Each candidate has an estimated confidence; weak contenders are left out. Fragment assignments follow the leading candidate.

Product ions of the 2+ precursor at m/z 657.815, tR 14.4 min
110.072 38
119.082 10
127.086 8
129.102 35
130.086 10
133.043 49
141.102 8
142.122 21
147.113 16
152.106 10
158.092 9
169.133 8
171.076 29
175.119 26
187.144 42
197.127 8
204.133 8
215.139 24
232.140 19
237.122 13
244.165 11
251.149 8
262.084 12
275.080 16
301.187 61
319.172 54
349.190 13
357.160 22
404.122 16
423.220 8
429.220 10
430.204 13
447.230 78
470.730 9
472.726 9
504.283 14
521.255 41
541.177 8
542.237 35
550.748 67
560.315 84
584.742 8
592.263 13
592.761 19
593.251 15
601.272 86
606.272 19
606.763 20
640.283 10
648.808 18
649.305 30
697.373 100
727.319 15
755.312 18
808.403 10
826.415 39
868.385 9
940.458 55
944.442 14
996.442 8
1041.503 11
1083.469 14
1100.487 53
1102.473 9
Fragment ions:
175.119 y1 +R
232.140 y2 +G
319.172 y3 +S
447.230 y4 +Q
560.315 y5 +L
697.373 y6 +H
349.190 y6^2
826.415 y7 +E
940.458 y8 +N
470.730 y8^2
1100.487 y9 +C(cam)
550.748 y9^2
601.272 y10^2 +T
215.139 b2 +LT
755.312 b6
158.092 y1-NH3
429.220 y4-H2O
430.204 y4-NH3
808.403 y7-H2O
592.263 y10-H2O^2
592.761 y10-NH3^2
197.127 b2-H2O
357.160 b3-H2O
187.144 a2
727.319 a6
648.808 prec-H2O^2
649.305 prec-NH3^2
251.149 internal HL
262.084 internal TC(cam)
275.080 internal C(cam)N
404.122 internal C(cam)NE
110.072 imm. H
133.043 imm. C(cam)
First choice: LTC(cam)NEHLQSGR
ID confidence: 0.99
Modified residues: carbamidomethylation on C3; Molecular formula: C52H87N19O19S; Share of listed intensity explained: 68%

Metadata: The sample derives from Homo sapiens. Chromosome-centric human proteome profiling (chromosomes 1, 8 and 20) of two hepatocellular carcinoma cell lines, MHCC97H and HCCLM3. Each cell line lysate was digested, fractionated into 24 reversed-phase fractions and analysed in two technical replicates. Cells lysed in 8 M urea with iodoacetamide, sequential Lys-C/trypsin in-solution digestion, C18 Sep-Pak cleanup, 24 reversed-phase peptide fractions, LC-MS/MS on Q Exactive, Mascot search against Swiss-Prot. Sample conditions: run type: fraction series; strain: MHCC97H; material: cells; health: hepatocellular carcinoma; method: Q Exactive, data-dependent LC-MS/MS. For these spectra the fragmentation method was HCD.